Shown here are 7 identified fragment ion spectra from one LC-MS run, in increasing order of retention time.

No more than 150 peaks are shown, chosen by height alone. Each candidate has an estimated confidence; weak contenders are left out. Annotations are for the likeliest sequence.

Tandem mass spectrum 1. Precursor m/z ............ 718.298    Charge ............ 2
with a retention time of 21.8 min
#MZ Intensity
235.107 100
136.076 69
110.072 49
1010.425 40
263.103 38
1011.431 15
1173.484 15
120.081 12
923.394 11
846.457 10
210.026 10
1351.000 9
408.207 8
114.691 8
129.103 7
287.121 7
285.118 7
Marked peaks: 120.08 Imm-F, 129.10 y1-18, 136.08 Imm-Y, 235.11 a2, 263.10 b2, 408.21 y4, 923.39 y8, 1010.43 y9, 1011.43 y9+i, 1173.48 y10
Assignment: DFYSEQEESSSK
Probability: 90%
Cleavages seen: 4 of 11
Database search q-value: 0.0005

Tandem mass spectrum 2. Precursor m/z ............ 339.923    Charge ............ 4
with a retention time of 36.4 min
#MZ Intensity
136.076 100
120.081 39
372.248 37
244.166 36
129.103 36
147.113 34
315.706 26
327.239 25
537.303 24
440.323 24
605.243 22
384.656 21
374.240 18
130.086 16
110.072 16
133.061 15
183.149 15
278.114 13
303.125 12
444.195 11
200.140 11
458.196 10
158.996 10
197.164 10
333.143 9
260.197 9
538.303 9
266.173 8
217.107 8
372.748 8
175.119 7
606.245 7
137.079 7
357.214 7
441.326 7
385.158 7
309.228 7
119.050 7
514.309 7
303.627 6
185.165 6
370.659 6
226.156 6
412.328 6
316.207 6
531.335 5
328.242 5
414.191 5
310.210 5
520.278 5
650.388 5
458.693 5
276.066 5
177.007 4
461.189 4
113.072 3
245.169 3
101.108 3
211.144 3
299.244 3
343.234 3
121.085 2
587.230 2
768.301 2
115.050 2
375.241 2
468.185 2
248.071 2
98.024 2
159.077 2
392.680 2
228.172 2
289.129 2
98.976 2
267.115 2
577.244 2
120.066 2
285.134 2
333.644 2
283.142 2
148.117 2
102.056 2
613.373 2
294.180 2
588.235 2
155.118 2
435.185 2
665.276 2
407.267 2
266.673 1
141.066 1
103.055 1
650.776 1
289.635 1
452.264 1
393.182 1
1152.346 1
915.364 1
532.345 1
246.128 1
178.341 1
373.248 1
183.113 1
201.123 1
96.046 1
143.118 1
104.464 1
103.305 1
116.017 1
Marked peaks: 101.11 Imm-K, 110.07 Imm-H, 120.08 Imm-F, 121.09 Imm-F+i, 129.10 y1-18, 130.09 y1-17, 136.08 Imm-Y, 137.08 Imm-Y+i, 147.11 y1, 148.12 y1+i, 226.16 y2-18, 244.17 y2, 245.17 y2+i, 303.13 b5^2, 303.63 b5^2+i, 343.23 y3, 384.66 b6^2, 385.16 b6^2+i, 458.20 b7^2, 458.69 b7^2+i, 468.19 b4, 577.24 a5, 587.23 b5-18, 588.24 b5-18+i, 605.24 b5, 606.25 b5+i, 768.30 b6
Assignment: HSQDHYFVVPK
Probability: 99%
Cleavages seen: 7 of 10
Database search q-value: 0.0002
Protein: Glutamyl-tRNA(Gln) amidotransferase subunit C (gatC, O25626)

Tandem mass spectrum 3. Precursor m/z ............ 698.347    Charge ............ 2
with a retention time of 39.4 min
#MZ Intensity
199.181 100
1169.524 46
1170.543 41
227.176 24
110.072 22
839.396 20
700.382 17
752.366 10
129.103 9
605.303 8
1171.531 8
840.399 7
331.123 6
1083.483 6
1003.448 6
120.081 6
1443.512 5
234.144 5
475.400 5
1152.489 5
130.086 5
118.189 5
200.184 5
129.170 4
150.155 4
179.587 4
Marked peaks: 120.08 Imm-F, 199.18 a2, 200.18 a2+i, 227.18 b2, 331.12 internal SGGE, 605.30 y5, 752.37 y6, 839.40 y7, 840.40 y7+i, 1152.49 y11-17, 1169.52 y11
Assignment: IISGGESFTTNNR
Probability: 90%
Cleavages seen: 4 of 12
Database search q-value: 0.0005
Protein: Ribonuclease H (rnhA, A0ABD7CCZ7)

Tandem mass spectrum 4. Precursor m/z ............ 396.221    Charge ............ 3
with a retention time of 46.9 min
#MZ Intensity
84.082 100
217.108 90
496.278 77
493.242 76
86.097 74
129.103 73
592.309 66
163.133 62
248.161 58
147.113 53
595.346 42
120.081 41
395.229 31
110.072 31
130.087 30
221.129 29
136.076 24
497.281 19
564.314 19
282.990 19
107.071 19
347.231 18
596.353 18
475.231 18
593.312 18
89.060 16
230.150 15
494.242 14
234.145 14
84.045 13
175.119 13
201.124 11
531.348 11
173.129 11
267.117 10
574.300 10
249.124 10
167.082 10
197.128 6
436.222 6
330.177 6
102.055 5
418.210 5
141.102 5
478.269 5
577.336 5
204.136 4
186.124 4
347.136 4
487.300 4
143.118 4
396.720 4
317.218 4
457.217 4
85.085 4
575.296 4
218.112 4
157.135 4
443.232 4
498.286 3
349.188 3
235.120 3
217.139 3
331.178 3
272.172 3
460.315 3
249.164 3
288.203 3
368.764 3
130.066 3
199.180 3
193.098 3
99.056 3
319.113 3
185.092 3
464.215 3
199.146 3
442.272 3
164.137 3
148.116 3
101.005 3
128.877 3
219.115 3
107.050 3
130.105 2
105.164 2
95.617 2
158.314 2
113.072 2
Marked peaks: 84.08 Imm-K-17, 85.09 Imm-K-17+i, 120.08 Imm-F, 129.10 y1-18, 130.09 y1-17, 130.11 y1-18+i, 136.08 Imm-Y, 147.11 y1, 148.12 y1+i, 173.13 internal VT-28, 186.12 b2, 199.15 internal VV, 201.12 internal VT, 221.13 internal TF-28, 230.15 y2-18, 248.16 y2, 249.12 internal TF, 249.16 y2+i, 349.19 b3, 418.21 b4-18, 436.22 b4, 475.23 b5-18, 478.27 y4-18, 493.24 b5, 494.24 b5+i, 496.28 y4, 497.28 y4+i, 498.29 y4+2i, 564.31 a6, 574.30 b6-18, 577.34 y5-18, 592.31 b6, 593.31 b6+i, 595.35 y5, 596.35 y5+i
Assignment: KGYSGVVTFTK
Probability: 99%
Cleavages seen: 8 of 10
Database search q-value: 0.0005

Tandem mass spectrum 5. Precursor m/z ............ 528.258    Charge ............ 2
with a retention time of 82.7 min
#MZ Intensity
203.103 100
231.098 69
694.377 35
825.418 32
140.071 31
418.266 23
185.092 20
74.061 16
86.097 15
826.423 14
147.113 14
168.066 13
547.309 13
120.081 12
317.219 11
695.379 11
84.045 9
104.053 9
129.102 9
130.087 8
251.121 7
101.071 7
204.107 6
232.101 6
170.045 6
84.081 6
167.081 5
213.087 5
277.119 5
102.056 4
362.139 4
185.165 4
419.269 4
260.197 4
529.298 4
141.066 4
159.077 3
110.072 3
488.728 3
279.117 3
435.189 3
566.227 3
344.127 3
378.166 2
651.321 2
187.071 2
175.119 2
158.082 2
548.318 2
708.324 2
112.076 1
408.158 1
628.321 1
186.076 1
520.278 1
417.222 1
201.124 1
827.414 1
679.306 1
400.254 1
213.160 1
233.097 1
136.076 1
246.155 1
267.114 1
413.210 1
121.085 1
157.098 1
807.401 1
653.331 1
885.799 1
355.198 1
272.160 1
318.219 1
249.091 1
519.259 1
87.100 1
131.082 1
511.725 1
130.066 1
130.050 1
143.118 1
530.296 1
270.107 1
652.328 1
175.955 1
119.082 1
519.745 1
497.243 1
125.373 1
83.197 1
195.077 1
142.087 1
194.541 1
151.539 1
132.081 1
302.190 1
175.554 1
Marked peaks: 74.06 a1, 84.05 Imm-E-18, 84.08 Imm-K-17, 86.10 Imm-L/I, 87.10 Imm-L/I+i, 102.06 Imm-E, 104.05 Imm-M, 120.08 Imm-F, 121.09 Imm-F+i, 129.10 y1-18, 130.09 y1-17, 131.08 internal TG-28, 141.07 internal TG-18, 147.11 y1, 159.08 internal TG, 201.12 y4-17^2, 203.10 a2, 204.11 a2+i, 213.09 b2-18, 231.10 b2, 232.10 b2+i, 251.12 internal MF-28, 260.20 y2, 272.16 internal TGI, 277.12 internal FE, 279.12 internal MF, 317.22 y3, 318.22 y3+i, 344.13 b3-18, 362.14 b3, 378.17 internal FET, 400.25 y4-18, 408.16 internal EMF, 413.21 y7^2, 418.27 y4, 419.27 y4+i, 435.19 internal FETG, 519.75 precursor-17^2, 547.31 y5, 694.38 y6, 695.38 y6+i, 807.40 y7-18, 825.42 y7, 826.42 y7+i
Assignment: TEMFETGIK
Probability: 99%
Cleavages seen: 7 of 8
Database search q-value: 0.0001
Protein: ATP synthase subunit beta (atpD, P55988)

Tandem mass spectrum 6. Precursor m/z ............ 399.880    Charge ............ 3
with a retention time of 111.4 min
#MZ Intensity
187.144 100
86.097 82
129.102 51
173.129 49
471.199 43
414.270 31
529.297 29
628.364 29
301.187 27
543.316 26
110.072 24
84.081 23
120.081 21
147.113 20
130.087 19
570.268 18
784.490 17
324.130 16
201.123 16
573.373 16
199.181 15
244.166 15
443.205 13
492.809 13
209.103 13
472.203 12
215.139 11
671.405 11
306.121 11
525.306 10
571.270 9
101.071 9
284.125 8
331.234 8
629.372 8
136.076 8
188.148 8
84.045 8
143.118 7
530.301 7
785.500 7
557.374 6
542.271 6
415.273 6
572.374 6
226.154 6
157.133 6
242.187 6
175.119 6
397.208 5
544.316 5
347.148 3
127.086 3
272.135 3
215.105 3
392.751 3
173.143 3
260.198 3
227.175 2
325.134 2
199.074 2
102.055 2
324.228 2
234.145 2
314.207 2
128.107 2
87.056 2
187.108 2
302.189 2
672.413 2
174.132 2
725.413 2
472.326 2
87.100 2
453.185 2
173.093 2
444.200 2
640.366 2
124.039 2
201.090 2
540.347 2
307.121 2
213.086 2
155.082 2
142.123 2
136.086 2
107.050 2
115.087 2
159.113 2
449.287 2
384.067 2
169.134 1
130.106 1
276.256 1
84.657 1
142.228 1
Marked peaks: 84.08 Imm-K-17, 86.10 Imm-L/I, 87.10 Imm-L/I+i, 110.07 Imm-H, 120.08 Imm-F, 127.09 internal GP-28, 129.10 y1-18, 130.09 y1-17, 130.11 y1-18+i, 147.11 y1, 155.08 internal GP, 187.11 internal VD-28, 209.10 b2, 215.11 internal VD, 226.15 y2-18, 244.17 y2, 301.19 y3, 302.19 y3+i, 306.12 b3-18, 307.12 b3-18+i, 324.13 b3, 325.13 b3+i, 414.27 y4, 415.27 y4+i, 443.21 a4, 453.19 b4-18, 471.20 b4, 472.20 b4+i, 529.30 y5, 530.30 y5+i, 542.27 a5, 570.27 b5, 571.27 b5+i, 628.36 y6, 629.37 y6+i
Assignment: HADFVVDIGPK
Probability: 99%
Cleavages seen: 9 of 10
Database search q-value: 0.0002
Protein: UvrABC system protein A (uvrA, P56474)
Looks chimeric with: TLSIIKPDALK, 3+, precursor 400.25. Ions: 215.14 b2, 260.20 y2, 331.23 y3, 543.32 y5, 671.41 y6, 784.49 y7

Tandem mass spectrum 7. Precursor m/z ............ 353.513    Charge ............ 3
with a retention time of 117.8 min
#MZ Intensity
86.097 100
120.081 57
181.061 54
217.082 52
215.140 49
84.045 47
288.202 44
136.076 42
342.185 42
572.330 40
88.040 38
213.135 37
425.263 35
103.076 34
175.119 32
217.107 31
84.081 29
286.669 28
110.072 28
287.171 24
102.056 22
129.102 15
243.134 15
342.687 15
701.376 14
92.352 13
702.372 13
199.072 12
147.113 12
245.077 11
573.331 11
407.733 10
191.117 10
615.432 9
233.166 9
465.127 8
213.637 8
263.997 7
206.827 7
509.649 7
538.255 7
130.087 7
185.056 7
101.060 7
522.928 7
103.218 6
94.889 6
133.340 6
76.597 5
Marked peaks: 84.05 Imm-E-18, 86.10 Imm-L/I, 88.04 a1, 102.06 Imm-E, 110.07 Imm-H, 120.08 Imm-F, 175.12 y1, 213.14 y3^2, 213.64 y3^2+i, 215.14 internal EL-28, 217.08 a2, 243.13 internal EL, 245.08 b2, 286.67 y4^2, 288.20 y2, 342.19 y5-18^2, 342.69 y5-18^2+i, 407.73 y6^2, 425.26 y3, 572.33 y4, 573.33 y4+i, 701.38 y5
Assignment: DELEFHLR
Probability: 99%
Cleavages seen: 6 of 7
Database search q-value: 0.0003

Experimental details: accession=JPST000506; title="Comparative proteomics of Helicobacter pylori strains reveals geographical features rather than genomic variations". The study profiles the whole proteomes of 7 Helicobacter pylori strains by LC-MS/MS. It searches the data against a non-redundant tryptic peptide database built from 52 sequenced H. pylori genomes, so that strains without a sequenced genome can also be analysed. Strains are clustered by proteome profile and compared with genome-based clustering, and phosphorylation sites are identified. Conditions of this sample: organism: Helicobacter pylori. Digestion: trypsin.